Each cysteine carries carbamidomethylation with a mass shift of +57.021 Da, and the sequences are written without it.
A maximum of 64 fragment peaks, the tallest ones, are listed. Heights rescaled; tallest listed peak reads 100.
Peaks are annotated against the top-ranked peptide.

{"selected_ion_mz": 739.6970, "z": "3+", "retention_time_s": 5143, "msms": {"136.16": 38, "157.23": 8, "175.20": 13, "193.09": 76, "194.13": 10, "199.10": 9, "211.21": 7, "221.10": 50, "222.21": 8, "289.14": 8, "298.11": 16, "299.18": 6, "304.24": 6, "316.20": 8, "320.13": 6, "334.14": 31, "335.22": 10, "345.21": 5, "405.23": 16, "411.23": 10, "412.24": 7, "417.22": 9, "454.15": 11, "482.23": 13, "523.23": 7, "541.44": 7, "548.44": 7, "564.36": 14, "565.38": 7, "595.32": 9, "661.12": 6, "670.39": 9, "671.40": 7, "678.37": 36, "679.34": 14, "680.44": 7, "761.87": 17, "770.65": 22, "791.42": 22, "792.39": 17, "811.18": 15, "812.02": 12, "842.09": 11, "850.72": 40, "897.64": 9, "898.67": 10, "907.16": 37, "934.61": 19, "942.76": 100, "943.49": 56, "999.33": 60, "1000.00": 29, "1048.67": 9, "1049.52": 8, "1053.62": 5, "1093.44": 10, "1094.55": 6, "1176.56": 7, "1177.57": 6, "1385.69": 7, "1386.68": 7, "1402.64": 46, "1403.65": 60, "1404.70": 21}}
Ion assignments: 175.20 is y1 +R | 304.24 is y2 +E | 417.22 is y3 +I | 564.36 is y4 +F | 791.42 is y6 +LN | 1176.56 is y9 +EQQ | 1402.64 is y11 +PE | 850.72 is y13²⁺ +CH | 907.16 is y14²⁺ +I | 942.76 is y15²⁺ +A | 999.33 is y16²⁺ +L | 221.10 is b2 +GY | 334.14 is b3 +L | 405.23 is b4 +A | 1385.69 is y11-NH3 | 316.20 is b3-H2O | 193.09 is a2 | 678.37 is y5 or b6 | 770.65 is y12²⁺ or b13²⁺ | 136.16 is imm Y | 565.38 is y4 13C | 1177.57 is y9 13C | 1386.68 is y11-NH3 13C
Best hit: GYLAICHPEEQQLNFIER
Chance of being right: 99%
Also possible: none close
Modifications: only the fixed ones
Formula: C98H149N27O30S
Theoretical neutral mass: 2216.0684 Da
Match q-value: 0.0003
Source protein: Transformation/transcription domain-associated protein (trrap, A0A0R4ITC5)
Location: 2865-2882
Residues whose order the peaks leave open: G1-Y2, C6-H7, P8-E9, E10-Q12, L13-N14

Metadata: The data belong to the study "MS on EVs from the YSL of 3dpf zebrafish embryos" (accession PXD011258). Sample species: Danio rerio. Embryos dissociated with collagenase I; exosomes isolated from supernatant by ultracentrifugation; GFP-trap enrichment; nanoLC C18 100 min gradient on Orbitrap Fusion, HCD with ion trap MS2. Recorded for this sample: material: extracellular vesicles. The protease used was trypsin. Instrument: LTQ Orbitrap; fragmentation: HCD. Low-resolution MS/MS; allow 0.5 m/z on fragment masses.